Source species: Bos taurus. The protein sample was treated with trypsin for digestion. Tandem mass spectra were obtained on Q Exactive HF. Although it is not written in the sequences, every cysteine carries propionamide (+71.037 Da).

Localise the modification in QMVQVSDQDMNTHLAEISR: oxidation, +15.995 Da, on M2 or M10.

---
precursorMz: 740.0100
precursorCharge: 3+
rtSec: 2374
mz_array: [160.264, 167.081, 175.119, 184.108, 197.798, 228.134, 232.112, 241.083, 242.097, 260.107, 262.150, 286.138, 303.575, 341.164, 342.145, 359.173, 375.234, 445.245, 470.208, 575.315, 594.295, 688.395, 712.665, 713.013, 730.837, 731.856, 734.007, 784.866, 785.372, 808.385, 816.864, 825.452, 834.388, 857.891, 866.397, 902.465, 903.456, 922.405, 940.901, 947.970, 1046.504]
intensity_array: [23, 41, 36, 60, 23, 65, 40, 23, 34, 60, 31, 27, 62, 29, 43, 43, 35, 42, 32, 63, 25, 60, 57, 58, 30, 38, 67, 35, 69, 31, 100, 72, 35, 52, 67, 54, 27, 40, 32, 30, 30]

The modification must be on M10, not on M2, to fit b2 at 260.107, y14^2 at 816.864 and y15^2 at 866.397. M10 is the site: QMVQVSDQDM(ox)NTHLAEISR.

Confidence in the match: 0.99
Marked peaks:
175.119  y1
228.134  int. VQ
232.112  a2
242.097  b2-H2O
260.107  b2
262.150  y2
341.164  b3-H2O
342.145  b3-NH3
359.173  b3
375.234  y3
470.208  b4-NH3
575.315  y5
594.295  y10^2
688.395  y6
734.007  precursor-H2O^3
784.866  y14-CH4SO^2
816.864  y14^2
825.452  y7
857.891  b15^2
866.397  y15^2
922.405  b16^2